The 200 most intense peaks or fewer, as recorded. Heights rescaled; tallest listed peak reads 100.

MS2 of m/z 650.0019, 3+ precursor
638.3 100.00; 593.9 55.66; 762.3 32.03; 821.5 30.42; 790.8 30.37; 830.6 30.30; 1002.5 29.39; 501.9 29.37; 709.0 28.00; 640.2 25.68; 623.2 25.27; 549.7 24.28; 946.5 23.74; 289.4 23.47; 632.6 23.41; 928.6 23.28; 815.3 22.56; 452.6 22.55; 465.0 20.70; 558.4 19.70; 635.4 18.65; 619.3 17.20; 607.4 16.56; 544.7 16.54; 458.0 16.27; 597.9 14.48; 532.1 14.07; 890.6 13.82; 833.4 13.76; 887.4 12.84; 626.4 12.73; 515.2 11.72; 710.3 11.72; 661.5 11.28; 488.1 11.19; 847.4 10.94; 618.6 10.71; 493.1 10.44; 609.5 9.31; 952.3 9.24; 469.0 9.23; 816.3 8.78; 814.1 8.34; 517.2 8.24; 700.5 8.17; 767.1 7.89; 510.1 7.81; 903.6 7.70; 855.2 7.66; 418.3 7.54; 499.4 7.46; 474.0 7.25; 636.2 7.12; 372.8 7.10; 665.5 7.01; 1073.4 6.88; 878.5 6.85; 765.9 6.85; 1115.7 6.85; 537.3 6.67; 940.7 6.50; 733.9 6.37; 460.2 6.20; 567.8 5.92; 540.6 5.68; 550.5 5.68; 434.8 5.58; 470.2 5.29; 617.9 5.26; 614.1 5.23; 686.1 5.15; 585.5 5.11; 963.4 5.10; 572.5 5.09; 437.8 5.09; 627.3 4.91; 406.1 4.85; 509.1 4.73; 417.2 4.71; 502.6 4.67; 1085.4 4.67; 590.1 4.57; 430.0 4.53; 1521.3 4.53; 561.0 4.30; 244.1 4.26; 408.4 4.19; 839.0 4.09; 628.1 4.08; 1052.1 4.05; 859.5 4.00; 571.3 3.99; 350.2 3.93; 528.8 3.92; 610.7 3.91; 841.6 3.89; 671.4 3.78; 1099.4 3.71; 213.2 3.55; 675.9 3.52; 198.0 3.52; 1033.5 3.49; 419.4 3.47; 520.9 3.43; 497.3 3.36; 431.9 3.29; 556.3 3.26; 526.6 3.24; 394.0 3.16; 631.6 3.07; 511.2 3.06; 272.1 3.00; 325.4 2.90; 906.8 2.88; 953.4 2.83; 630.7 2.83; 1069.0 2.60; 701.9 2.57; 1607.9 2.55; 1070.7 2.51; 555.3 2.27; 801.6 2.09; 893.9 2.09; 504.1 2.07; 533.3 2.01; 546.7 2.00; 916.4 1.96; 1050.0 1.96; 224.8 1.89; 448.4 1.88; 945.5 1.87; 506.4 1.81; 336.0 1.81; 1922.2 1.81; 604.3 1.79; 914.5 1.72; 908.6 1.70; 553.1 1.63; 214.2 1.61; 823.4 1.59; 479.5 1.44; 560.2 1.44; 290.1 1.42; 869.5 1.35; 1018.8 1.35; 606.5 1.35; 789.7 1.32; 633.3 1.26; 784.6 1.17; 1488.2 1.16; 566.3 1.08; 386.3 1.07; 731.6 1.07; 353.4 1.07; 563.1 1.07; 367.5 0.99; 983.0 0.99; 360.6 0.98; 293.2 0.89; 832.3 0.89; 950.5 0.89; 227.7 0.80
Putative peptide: VHLPVDQGGVLATENQ(deam)NR (75%) / VHLPVDQGGVLATENQN(deam)R (15%) / VHLPVDQGGVLATEN(deam)QNR (5%)
Positional isomers that this scan does not fully resolve.
Observed mass: 1946.984 Da
Peaks accounted for (best match): y2-NH3+ at 272.1, b3+ at 350.2, y3+ at 418.3, b9++ at 452.6, b10-H2O++ or b10-NH3++ at 493.1, b10++ at 501.9, y4-NH3+ at 515.2, y4+ at 532.1, y4+ iso1 at 533.3, b11-H2O++ or b11-NH3++ at 549.7, b11++ at 558.4, b12++ at 593.9, b13-H2O++ or y12-H2O++ at 635.4, b6+ or y5+ at 661.5, y13++ at 701.9, b14++ at 709.0, y6+ at 762.3, b15++ at 765.9, y15-H2O++ at 790.8, y7-H2O+ at 815.3, y7-H2O+ iso1 at 816.3, b16-H2O++ at 821.5, b16++ at 830.6, y7+ at 833.4, y16-H2O++ at 847.4, b17++ at 887.4, b9+ at 903.6, y8+ at 946.5, b10+ at 1002.5, b11+ at 1115.7

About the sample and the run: Species of origin: Serendipita vermifera MAFF 305830. Recorded for this sample: method: 2D LC-MS/MS, LTQ Orbitrap. Protein cleavage by trypsin. Low-resolution MS/MS; allow 0.5 m/z on fragment masses.